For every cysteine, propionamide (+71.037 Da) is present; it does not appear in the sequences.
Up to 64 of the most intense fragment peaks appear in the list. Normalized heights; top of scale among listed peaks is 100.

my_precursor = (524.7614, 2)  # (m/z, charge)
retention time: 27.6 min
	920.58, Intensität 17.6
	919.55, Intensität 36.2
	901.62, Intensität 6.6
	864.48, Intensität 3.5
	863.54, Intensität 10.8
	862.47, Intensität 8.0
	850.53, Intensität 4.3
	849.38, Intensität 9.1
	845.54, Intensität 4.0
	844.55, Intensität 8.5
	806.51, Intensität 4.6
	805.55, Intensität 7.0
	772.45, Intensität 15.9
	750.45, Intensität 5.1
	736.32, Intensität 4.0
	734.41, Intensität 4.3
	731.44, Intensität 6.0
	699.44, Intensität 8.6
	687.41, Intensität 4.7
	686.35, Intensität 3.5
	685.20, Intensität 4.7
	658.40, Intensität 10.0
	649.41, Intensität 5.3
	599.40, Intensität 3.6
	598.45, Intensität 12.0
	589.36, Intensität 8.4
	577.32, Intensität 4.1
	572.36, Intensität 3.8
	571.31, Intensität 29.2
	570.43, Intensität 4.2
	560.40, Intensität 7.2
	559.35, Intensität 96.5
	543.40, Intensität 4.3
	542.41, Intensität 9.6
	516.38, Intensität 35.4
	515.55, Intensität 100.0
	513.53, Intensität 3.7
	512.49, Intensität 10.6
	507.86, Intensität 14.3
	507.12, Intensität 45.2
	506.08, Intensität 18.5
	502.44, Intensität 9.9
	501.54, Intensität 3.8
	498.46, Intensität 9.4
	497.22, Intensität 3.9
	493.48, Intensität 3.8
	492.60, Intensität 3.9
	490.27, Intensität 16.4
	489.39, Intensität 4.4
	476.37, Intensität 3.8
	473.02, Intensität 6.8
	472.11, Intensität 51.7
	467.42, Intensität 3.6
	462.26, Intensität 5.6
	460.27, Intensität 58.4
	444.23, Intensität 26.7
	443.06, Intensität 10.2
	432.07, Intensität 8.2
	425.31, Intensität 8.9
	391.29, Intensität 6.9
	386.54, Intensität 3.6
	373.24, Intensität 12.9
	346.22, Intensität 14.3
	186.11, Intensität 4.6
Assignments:
m/z 346.22: y3
m/z 460.27: y4
m/z 559.35: y5
m/z 658.40: y6
m/z 772.45: y7
m/z 919.55: y8
m/z 391.29: b3
m/z 490.27: b4
m/z 589.36: b5
m/z 542.41: y5-NH3
m/z 373.24: b3-H2O
m/z 571.31: b5-H2O
m/z 462.26: a4
m/z 515.55: precursor-H2O²⁺
m/z 543.40: y5-NH3 M+1
m/z 560.40: y5 M+1
m/z 920.58: y8 M+1
Proposed peptide: EFNVVNGNR (0.99)
Calculated mass: 1047.5098 Da
Precursor mass error: -1.4 ppm
Matched intensity: 51%
Neutral mass: 1047.508 Da

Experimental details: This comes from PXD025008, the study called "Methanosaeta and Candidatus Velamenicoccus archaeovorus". Conditions of this sample: run type: fraction series; organism: Methanosaeta and Candidatus Velamenicoccus archaeovorus (enrichment culture); material: cells; medium: methanogenic medium with limonene as carbon source; extract: 10 000 S pellet (10kS cells); fraction: gel slice 02. enzyme=trypsin. MS2 spectra: CID, acquired on LTQ Orbitrap Velos. Expect fragment mass errors of up to 0.5 m/z.